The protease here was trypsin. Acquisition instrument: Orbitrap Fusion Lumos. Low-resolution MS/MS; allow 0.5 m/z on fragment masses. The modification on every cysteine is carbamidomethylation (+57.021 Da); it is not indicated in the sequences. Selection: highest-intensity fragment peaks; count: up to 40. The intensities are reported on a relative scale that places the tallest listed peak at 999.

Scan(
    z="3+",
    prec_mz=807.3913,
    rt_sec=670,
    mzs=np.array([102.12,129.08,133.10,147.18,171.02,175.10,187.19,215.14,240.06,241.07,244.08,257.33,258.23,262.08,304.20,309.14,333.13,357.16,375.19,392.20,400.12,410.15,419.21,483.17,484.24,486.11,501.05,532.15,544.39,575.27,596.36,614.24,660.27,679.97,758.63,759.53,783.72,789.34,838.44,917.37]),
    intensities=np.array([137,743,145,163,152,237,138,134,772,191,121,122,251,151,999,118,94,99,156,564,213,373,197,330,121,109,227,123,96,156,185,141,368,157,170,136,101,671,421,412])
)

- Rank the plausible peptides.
  - EQCTLLTSEKEALQEQLDER - 99%

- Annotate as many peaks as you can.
  175.10 is y1; 304.20 is y2; 419.21 is y3; 532.15 is y4; 660.27 is y5; 789.34 is y6; 917.37 is y7; 679.97 is y11^2+; 838.44 is y14^2+; 240.06 is b2-18; 400.12 is b3-18; 614.24 is b5-18; 102.12 is a1

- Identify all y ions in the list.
  y1, y2, y3, y4, y5, y6, y7, y11 and y14.

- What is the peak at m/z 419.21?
  The peak at m/z 419.21 comes from y3, that is, the last 3 residues (DER), charge 1+.

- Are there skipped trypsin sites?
  Yes; the enzyme missed 1, after K10.